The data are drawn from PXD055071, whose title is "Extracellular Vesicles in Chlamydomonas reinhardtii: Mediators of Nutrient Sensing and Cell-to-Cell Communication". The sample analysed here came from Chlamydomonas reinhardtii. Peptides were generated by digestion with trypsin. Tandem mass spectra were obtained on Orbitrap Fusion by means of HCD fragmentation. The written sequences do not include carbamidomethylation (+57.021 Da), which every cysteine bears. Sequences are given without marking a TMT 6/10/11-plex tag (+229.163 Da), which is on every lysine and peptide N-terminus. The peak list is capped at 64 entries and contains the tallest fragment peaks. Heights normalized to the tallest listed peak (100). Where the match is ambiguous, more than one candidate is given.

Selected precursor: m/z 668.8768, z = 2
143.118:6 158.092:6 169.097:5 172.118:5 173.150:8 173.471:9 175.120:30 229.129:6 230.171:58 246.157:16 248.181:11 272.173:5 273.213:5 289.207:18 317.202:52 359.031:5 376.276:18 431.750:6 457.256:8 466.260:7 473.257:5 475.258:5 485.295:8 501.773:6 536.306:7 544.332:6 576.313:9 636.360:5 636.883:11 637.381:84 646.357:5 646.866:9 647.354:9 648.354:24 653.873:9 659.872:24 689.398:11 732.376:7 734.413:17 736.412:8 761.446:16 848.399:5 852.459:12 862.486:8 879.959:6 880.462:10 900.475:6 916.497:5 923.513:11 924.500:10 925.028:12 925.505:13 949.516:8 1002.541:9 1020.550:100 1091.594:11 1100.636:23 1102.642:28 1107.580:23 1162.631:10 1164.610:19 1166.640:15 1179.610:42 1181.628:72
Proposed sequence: SPAYLTSAAAR
Certainty: 99%
Mods: only the fixed ones; Formula: C56[13C]4H98N15[15N]O18; Bonds covered: 9 of 10; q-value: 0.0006; Precursor neutral mass: 1335.739 Da; Order taken from the database: P2-A3
Assigned peaks:
b8+	1020.550
whole tag	230.171
b1+	317.202
y1+	175.120
b4+	648.354
precursor-H2O++	659.872
a1+	289.207
b5+	761.446
y2+	246.157
y8+	852.459
y7+	689.398
b9+	1091.594
b10+	1162.631
y6+	576.313
b8-H2O+	1002.541
b7+	949.516
y5-H2O+	457.256
b3+	485.295
b6+	862.486
y1-NH3+	158.092
y10-H2O++	501.773
y2-NH3+	229.129
y5+	475.258